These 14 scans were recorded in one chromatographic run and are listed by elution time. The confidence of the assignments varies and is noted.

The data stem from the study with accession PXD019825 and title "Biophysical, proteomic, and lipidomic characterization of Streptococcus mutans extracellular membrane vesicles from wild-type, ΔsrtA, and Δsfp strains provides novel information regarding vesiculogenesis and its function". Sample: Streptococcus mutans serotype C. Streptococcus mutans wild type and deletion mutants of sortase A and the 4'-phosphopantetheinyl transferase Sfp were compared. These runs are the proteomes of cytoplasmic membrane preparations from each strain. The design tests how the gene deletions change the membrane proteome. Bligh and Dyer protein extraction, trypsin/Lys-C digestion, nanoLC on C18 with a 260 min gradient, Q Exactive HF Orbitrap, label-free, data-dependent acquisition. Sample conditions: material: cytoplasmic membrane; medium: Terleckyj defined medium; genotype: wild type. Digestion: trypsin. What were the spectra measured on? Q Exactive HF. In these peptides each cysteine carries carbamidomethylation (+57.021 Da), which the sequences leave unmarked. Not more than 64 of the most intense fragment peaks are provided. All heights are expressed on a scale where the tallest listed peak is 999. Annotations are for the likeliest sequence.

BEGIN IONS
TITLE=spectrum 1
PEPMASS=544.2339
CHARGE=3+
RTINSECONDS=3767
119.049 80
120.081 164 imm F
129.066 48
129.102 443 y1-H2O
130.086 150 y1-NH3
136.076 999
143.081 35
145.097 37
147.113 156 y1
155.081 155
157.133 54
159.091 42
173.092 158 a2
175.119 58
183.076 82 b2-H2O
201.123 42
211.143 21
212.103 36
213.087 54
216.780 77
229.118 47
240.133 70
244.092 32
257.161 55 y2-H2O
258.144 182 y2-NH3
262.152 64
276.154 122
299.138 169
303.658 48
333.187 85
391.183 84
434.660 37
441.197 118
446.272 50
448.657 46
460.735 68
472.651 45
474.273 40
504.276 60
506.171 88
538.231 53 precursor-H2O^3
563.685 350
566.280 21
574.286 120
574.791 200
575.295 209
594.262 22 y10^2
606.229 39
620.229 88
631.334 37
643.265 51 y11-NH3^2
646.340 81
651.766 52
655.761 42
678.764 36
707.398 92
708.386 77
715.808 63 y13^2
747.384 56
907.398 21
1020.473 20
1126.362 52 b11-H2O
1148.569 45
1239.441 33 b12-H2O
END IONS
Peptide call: EAGADFVGEDDLVQK and a calcium ion in place of two protons (+37.947 Da), position not fixed by the fragments
Confidence: weak
Observed mass: 1629.680 Da

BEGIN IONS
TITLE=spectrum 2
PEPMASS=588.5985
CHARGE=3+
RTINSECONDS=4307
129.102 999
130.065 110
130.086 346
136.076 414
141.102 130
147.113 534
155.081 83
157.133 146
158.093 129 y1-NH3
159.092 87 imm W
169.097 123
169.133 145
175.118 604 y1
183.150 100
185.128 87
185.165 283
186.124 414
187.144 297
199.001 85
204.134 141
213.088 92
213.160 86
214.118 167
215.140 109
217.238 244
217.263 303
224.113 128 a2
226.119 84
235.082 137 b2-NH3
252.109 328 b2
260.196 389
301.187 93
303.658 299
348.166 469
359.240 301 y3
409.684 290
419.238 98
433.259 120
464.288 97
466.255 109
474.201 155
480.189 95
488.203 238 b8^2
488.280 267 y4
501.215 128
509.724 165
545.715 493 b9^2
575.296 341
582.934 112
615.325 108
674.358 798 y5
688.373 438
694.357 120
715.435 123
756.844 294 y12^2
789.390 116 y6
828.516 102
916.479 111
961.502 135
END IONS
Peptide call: NHFIPQAEDWEALR plus a calcium ion in place of two protons (+37.947 Da), site not determined
Confidence: weak
Observed mass: 1762.774 Da

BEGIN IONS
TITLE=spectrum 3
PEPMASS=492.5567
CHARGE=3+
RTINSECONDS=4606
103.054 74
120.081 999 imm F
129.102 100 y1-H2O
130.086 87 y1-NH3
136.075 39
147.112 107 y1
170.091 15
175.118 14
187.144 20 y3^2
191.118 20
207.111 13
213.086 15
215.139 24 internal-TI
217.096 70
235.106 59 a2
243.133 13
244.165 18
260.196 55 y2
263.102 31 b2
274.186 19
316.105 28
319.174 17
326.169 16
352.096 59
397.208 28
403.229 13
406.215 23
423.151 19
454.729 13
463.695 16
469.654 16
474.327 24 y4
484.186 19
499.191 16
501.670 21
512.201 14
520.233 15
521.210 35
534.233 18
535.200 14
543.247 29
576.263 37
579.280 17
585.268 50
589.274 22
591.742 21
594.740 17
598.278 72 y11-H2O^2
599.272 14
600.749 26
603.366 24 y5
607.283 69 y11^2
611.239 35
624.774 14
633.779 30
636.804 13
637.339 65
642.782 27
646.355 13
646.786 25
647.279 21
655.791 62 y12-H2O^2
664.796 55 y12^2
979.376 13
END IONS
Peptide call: FDGTEDAVETIIK plus a calcium ion in place of two protons (+37.947 Da), site not determined
Confidence: strong
Observed mass: 1474.648 Da

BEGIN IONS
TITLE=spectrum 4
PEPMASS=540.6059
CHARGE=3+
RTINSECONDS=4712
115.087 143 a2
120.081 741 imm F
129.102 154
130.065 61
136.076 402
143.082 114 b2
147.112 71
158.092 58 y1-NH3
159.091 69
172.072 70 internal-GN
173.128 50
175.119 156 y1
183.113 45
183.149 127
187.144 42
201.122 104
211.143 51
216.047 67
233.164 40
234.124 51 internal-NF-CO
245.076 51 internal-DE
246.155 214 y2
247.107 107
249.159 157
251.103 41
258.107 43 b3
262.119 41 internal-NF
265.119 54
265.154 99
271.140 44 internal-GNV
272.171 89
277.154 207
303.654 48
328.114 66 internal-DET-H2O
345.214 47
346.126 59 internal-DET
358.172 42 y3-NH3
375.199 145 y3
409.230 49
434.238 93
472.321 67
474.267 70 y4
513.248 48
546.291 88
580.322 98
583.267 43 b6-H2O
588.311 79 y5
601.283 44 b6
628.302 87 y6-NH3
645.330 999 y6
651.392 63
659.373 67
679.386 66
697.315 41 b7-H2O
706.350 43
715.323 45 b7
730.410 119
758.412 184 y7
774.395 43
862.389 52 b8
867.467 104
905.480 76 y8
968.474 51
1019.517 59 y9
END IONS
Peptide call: AADETLNFIGNVEAR
Confidence: very strong
Molecular formula: C69H110N20O25
Observed mass: 1618.796 Da

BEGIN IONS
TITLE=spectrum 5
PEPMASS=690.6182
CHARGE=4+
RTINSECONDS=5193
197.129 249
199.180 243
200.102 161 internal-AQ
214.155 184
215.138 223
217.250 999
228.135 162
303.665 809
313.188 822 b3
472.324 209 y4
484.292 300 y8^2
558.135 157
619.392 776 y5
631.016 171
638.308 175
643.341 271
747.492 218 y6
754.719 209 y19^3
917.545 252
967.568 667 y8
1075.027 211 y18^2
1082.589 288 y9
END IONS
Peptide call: LAQLAIEELRHETGDN(deam)GYKFIAIR picked at isotope +1
Confidence: strong
Molecular formula: C123H196N34O38
Observed mass: 2758.444 Da (M+1 peak)

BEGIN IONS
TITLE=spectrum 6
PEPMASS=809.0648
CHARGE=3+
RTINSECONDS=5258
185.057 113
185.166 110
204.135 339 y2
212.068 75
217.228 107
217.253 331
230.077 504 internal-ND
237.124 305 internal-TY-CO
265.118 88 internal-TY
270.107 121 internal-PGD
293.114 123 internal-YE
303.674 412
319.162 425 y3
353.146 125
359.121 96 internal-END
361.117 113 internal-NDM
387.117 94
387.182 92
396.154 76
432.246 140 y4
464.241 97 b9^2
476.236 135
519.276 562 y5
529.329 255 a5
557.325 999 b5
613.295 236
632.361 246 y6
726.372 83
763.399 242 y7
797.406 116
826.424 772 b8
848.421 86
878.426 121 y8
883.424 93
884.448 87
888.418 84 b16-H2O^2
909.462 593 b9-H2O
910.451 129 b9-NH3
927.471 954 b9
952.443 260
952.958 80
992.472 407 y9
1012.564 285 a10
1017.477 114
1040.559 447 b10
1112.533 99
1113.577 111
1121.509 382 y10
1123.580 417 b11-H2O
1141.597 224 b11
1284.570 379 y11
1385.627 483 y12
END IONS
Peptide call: RVIGMPGDTITYENDMLSIN(deam)GK
Confidence: very strong
Molecular formula: C103H169N27O36S2
Observed mass: 2424.173 Da

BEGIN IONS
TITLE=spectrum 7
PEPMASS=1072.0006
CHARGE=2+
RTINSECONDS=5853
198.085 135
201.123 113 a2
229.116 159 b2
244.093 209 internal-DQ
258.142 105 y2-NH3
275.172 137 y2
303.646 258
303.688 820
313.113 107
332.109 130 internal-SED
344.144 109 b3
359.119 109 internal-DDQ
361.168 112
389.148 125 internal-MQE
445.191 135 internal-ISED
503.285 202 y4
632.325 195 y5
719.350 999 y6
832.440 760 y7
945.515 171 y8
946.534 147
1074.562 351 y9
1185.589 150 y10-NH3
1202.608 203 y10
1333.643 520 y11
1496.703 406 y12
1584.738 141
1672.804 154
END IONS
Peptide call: IDDQSSYMQEIISEDIQK picked at isotope +1
Confidence: very strong
Molecular formula: C90H144N22O36S
Observed mass: 2141.987 Da (M+1 peak)

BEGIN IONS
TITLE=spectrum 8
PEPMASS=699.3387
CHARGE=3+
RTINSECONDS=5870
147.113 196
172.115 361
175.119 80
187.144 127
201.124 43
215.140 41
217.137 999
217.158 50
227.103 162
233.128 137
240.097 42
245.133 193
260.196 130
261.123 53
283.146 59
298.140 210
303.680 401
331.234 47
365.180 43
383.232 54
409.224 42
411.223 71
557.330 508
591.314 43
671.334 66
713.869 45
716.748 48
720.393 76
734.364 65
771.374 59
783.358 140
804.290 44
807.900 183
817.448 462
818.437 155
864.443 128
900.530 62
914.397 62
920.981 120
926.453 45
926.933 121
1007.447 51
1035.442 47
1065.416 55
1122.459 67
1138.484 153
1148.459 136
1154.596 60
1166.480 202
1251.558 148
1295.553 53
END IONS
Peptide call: not identified
Observed mass: 2094.994 Da

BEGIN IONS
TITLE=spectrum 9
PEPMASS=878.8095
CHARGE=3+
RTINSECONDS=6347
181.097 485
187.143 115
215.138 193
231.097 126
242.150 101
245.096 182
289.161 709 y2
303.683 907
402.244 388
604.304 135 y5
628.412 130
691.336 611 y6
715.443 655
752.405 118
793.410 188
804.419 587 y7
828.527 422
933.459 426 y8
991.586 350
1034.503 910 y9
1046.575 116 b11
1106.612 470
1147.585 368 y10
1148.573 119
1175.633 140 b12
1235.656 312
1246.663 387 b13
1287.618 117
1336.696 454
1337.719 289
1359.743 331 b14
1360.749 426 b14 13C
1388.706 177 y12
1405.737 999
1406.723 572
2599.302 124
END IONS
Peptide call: SLGGAVLHPTIEALQLTEISSLN(deam)NR
Confidence: strong
Molecular formula: C114H192N32O39
Observed mass: 2633.407 Da

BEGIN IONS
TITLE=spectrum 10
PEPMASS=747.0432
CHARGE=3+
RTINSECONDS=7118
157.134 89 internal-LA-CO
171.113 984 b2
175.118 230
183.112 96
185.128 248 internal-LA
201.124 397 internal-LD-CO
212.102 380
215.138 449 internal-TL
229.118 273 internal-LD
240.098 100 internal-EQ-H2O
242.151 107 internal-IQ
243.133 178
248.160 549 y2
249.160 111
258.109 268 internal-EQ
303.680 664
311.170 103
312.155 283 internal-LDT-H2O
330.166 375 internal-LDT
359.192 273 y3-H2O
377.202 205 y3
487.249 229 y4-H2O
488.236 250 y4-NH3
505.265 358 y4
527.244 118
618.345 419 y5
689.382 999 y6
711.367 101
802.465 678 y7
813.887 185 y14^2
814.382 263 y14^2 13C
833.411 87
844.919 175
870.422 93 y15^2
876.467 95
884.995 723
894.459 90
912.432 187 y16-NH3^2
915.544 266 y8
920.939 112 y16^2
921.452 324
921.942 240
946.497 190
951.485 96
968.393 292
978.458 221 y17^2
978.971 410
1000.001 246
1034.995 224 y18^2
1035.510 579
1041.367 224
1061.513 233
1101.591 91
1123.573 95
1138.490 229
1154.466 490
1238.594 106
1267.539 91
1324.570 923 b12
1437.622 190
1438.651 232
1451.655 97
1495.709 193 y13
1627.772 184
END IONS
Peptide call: AVLDTLMEQDADILAIQETK plus a sodium ion in place of a proton (+21.982 Da), site not determined
Confidence: strong
Observed mass: 2238.108 Da

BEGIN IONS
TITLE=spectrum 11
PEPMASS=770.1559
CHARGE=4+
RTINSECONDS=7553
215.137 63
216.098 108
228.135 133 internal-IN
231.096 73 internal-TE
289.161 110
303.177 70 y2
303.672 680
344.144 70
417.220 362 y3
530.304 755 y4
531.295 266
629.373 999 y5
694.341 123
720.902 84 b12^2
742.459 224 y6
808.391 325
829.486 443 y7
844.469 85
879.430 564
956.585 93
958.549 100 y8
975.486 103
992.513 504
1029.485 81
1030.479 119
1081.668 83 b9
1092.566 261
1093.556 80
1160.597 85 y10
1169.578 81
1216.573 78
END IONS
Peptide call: KEIKDIIQITEEVFTEDSESIVINQR picked at isotope +1
Confidence: strong
Molecular formula: C134H222N34O48
Observed mass: 3076.594 Da (M+1 peak)

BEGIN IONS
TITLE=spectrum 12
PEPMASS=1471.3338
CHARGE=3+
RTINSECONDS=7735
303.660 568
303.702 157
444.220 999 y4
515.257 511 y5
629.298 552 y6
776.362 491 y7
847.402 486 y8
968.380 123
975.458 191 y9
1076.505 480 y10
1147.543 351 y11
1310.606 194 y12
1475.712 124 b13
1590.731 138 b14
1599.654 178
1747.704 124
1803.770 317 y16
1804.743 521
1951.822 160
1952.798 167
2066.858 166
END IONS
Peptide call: VCQSFDTEKPALVDASEIQNLDFGFECYATQAFNAPDGR picked at isotope +1
Confidence: moderate
Competing matches: VCQSFDTEKPALVDASEIQN(deam)LDFGFECYATQAFNAPDGR - very weak
Deamidation and a 13C precursor both add about 1 Da.
Observed mass: 4410.980 Da (M+1 peak)

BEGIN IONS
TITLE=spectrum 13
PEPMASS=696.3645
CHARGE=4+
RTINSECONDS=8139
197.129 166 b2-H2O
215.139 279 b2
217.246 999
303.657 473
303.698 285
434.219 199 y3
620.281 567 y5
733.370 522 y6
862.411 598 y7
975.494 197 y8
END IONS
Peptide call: TIIDVLDVEPVLNQEQLELADQMR picked at isotope +1
Confidence: strong
Molecular formula: C120H201N31O42S
Observed mass: 2781.429 Da (M+1 peak)

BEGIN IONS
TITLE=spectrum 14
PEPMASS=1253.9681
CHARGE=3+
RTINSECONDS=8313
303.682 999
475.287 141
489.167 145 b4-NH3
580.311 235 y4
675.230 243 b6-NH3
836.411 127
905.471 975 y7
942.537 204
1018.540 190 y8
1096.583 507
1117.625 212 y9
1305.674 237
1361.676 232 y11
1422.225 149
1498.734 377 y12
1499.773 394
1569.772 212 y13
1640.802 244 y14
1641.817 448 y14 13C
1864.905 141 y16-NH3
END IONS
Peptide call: QM(ox)ETGELIIYTSADPVLQIAAHEDVIPLDELYR picked at isotope +1
Confidence: moderate
Competing matches: QM(ox)ETGELIIYTSADPVLQ(deam)IAAHEDVIPLDELYR - very weak
Deamidation and a 13C precursor both add about 1 Da.
Observed mass: 3758.882 Da (M+1 peak)